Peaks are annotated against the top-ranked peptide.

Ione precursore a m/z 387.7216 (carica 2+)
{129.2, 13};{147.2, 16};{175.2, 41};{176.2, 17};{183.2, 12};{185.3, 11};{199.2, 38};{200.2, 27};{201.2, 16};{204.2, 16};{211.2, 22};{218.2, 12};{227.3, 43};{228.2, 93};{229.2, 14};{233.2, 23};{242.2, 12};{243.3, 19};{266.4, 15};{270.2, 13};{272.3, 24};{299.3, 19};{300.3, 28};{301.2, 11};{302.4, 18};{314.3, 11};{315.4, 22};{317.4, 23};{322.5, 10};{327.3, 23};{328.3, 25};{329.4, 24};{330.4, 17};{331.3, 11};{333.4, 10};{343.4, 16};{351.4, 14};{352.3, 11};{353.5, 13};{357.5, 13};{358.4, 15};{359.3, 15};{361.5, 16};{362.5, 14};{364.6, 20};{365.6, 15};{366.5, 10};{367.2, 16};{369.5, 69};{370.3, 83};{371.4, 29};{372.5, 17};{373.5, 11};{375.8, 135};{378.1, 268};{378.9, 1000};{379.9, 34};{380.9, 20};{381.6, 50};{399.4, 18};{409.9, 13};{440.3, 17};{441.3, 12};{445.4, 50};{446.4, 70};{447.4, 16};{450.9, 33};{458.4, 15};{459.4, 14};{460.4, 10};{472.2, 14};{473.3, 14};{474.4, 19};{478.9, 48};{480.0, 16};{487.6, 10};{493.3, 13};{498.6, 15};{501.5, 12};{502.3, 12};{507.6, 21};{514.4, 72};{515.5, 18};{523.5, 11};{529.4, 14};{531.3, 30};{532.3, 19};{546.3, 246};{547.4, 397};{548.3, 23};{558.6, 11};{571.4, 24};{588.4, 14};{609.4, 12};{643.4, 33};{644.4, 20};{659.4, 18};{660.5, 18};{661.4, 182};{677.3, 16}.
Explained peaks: 317.4 is y_3 +LGK; 446.4 is y_4 +E; 547.4 is y_5 +T; 661.4 is y_6 +N; 228.2 is b_2 +IN; 571.4 is b_5 +TEL; 300.3 is y_3-NH3; 643.4 is y_6-H2O; 211.2 is b_2-NH3; 378.9 is prec-H2O++; 447.4 is y_4 isotope; 548.3 is y_5 isotope
Potential peptides:
1. INTELGK: 0.50
2. LNTEIGK: 0.50
Observed mass: 773.429 Da

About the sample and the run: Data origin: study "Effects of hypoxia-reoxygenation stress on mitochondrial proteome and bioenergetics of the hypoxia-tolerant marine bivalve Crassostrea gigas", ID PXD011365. The analysed material came from Magallana gigas. Recorded for this sample: material: gill mitochondria; extract: phosphoprotein-enriched mitochondrial proteins. Cleaved with trypsin. The data were collected using CID fragmentation. Fragment masses are of low resolution, good to about 0.5 m/z.